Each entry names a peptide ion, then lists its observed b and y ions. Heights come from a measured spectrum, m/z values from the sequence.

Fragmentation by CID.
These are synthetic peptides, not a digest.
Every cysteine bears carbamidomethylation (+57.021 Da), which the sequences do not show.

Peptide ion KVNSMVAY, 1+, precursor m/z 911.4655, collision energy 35
<pre>
(342.214, 3) b3
(429.246, 3) b4
(560.286, 20) b5
(659.354, 82) b6
(684.302, 3) y6
(730.392, 100) b7
(783.371, 3) y7
</pre>

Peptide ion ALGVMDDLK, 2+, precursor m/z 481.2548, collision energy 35
<pre>
(185.128, 23) b2
(242.150, 8) b3
(260.197, 7) y2
(341.218, 20) b4
(375.224, 2) y3
(389.194, 2) y7++
(445.736, 8) y8++
(472.259, 25) b5
(490.251, 6) y4
(587.286, 1) b6
(621.291, 55) y5
(702.313, 8) b7
(720.360, 6) y6
(777.381, 100) y7
(815.397, 2) b8
</pre>

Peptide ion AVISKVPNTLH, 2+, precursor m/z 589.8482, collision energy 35
<pre>
(171.113, 2) b2
(269.161, 5) y2
(284.197, 8) b3
(340.690, 2) y6++
(348.226, 2) b7++
(370.208, 3) y3
(371.229, 13) b4
(405.248, 5) b8++
(448.253, 12) y8++
(455.771, 4) b9++
(484.251, 4) y4
(499.324, 15) b5
(504.795, 55) y9++
(512.313, 6) b10++
(554.330, 11) y10++
(581.304, 100) y5
(598.392, 29) b6
(680.373, 52) y6
(695.445, 4) b7
(808.468, 15) y7
(809.488, 8) b8
(895.500, 39) y8
(910.536, 5) b9
(1008.584, 16) y9
(1023.620, 52) b10
</pre>

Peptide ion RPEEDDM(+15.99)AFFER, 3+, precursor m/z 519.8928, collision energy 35
<pre>
(175.119, 3) y1
(226.119, 2) y3++
(254.161, 5) b2
(299.653, 24) y4++
(304.162, 13) y2
(335.171, 8) y5++
(371.654, 2) b6++
(383.204, 2) b3
(408.689, 11) y6++
(445.171, 82) b7++
(451.230, 92) y3
(466.203, 8) y7++
(480.690, 65) b8++
(512.246, 4) b4
(554.224, 100) b9++
(598.298, 72) y4
(627.273, 15) b5
(652.759, 2) y10++
(669.336, 43) y5
(692.280, 8) b11++
(742.300, 13) b6
(816.371, 2) y6
(889.336, 10) b7
(960.373, 15) b8
</pre>

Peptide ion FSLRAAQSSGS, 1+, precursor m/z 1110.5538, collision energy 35
<pre>
(348.192, 1) b3
(465.194, 7) y5
(504.293, 48) b4
(536.231, 4) y6
(575.330, 16) b5
(607.268, 4) y7
(646.367, 21) b6
(763.369, 15) y8
(774.426, 29) b7
(861.458, 16) b8
(876.453, 31) y9
(948.490, 22) b9
(963.485, 11) y10
(1005.511, 100) b10
</pre>

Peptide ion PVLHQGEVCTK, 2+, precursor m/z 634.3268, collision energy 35
<pre>
(197.128, 13) b2
(248.160, 7) y2
(310.213, 15) b3
(316.679, 4) b6++
(381.201, 1) b7++
(408.191, 22) y3
(411.195, 1) y7++
(430.735, 3) b8++
(447.271, 27) b4
(479.724, 53) y8++
(507.260, 38) y4
(510.750, 3) b9++
(536.266, 100) y9++
(561.274, 4) b10++
(575.330, 32) b5
(585.800, 14) y10++
(693.324, 84) y6
(761.394, 26) b7
(821.382, 64) y7
(860.462, 27) b8
(958.441, 83) y8
(1020.493, 14) b9
(1071.525, 34) y9
(1121.541, 8) b10
(1170.594, 2) y10
</pre>

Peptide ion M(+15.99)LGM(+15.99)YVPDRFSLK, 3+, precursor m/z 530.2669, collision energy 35
<pre>
(260.197, 13) y2
(261.127, 6) b2
(318.148, 2) b3
(325.703, 3) y5++
(431.743, 15) y7++
(465.184, 2) b4
(481.277, 13) y8++
(494.297, 4) y4
(562.809, 7) y9++
(628.247, 3) b5
(636.326, 9) y10++
(665.302, 100) b11++
(721.844, 15) b12++
(727.315, 3) b6
(862.478, 4) y7
</pre>

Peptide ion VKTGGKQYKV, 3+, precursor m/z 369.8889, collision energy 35
<pre>
(118.086, 2) y1
(228.171, 12) b2
(246.181, 1) y2
(269.155, 3) y4++
(286.182, 3) b6++
(329.218, 1) b3
(333.203, 2) y5++
(361.713, 1) y6++
(390.224, 7) y7++
(409.245, 4) y3
(431.743, 15) b8++
(440.748, 100) y8++
(495.790, 25) b9++
(504.795, 64) y9++
(537.303, 4) y4
(571.356, 5) b6
</pre>

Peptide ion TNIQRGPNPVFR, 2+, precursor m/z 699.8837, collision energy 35
<pre>
(216.098, 10) b2
(322.187, 8) y2
(329.182, 5) b3
(421.256, 2) y3
(441.233, 3) b8++
(457.241, 3) b4
(471.767, 3) y8++
(489.759, 3) b9++
(518.309, 35) y4
(535.796, 5) y9++
(539.294, 3) b10++
(592.338, 12) y10++
(612.828, 3) b11++
(613.342, 35) b5
(632.352, 3) y5
(649.360, 8) y11++
(670.363, 15) b6
(729.404, 25) y6
(767.416, 2) b7
(786.426, 100) y7
(881.459, 48) b8
(1077.580, 25) b10
(1224.648, 35) b11
</pre>

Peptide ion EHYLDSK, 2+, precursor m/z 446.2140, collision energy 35
<pre>
(147.113, 6) y1
(231.632, 1) y4++
(234.145, 100) y2
(267.109, 12) b2
(272.132, 2) b4++
(313.163, 2) y5++
(329.645, 2) b5++
(349.172, 9) y3
(373.161, 8) b6++
(381.693, 10) y6++
(430.172, 20) b3
(462.256, 9) y4
(543.256, 5) b4
(625.319, 40) y5
(658.283, 88) b5
(745.315, 8) b6
(762.378, 6) y6
</pre>

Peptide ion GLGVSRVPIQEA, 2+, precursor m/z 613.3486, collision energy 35
<pre>
(219.098, 4) y2
(228.134, 4) b3
(327.203, 6) b4
(347.156, 8) y3
(406.735, 2) y7++
(414.235, 4) b5
(440.274, 2) b9++
(450.251, 4) y8++
(460.240, 2) y4
(499.785, 7) y9++
(504.303, 22) b10++
(528.296, 12) y10++
(557.293, 74) y5
(568.825, 100) b11++
(570.336, 32) b6
(584.838, 8) y11++
(656.361, 14) y6
(669.404, 67) b7
(766.457, 3) b8
(812.462, 8) y7
(879.541, 23) b9
(899.495, 20) y8
(998.563, 2) y9
(1007.600, 21) b10
(1055.584, 3) y10
</pre>